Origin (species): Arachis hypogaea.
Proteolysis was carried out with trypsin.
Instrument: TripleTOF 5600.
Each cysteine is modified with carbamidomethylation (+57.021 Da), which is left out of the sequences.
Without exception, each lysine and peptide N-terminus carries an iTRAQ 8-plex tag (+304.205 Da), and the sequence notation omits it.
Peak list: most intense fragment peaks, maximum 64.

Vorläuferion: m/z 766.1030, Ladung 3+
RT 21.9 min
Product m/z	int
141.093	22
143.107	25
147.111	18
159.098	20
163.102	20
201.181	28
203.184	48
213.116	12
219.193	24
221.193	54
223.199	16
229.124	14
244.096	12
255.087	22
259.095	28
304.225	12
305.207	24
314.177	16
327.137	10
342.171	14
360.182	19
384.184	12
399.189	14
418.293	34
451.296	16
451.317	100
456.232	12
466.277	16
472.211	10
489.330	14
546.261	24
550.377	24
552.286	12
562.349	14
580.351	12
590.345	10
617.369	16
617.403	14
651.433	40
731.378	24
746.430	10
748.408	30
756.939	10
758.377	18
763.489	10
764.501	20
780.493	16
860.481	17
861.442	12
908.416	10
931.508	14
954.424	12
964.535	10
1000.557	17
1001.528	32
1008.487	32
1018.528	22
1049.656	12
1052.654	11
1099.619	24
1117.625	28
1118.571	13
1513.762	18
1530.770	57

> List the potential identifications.
LAQENASVQDTALTVK
ID confidence: high, 99%

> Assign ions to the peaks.
b1 418.293
y1 451.317
b2 489.330
y2 550.377
y8^2 590.345
b3 617.403
y3 651.433
b4 746.430
y4 764.501
b5 860.481
b6 931.508
b7-NH3 1001.528
b7 1018.528
b8-H2O 1099.619
b8 1117.625

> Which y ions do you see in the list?
y1, y2, y3, y4 and y8.